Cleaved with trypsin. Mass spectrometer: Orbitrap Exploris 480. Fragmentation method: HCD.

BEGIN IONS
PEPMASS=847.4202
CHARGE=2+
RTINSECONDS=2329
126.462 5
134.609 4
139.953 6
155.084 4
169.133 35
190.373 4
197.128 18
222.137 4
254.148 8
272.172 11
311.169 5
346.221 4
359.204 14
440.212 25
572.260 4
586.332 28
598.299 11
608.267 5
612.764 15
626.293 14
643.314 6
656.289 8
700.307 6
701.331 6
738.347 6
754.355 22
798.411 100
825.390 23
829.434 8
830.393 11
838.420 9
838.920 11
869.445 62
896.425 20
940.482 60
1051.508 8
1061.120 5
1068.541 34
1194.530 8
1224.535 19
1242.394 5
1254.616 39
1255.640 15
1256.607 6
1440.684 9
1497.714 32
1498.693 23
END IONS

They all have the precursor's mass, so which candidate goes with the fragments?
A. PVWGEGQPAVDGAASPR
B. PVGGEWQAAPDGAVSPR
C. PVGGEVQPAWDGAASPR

Choice B, PVGGEWQAAPDGAVSPR. Totals of matched b and y ions: 9 for A, 18 for B and 9 for C.

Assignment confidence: 0.99
Marked peaks: 272.172: y2, 359.204: y3, 586.332: y6, 798.411: y8, 869.445: y9, 940.482: y10, 1068.541: y11, 1254.616: y12, 1440.684: y14, 1497.714: y15, 197.128: b2, 254.148: b3, 311.169: b4, 440.212: b5, 626.293: b6, 754.355: b7, 825.390: b8, 896.425: b9, 1051.508: y11-NH3, 169.133: a2, 598.299: a6, 838.420: prec-H2O(2+), 838.920: prec-H2O(2+) iso1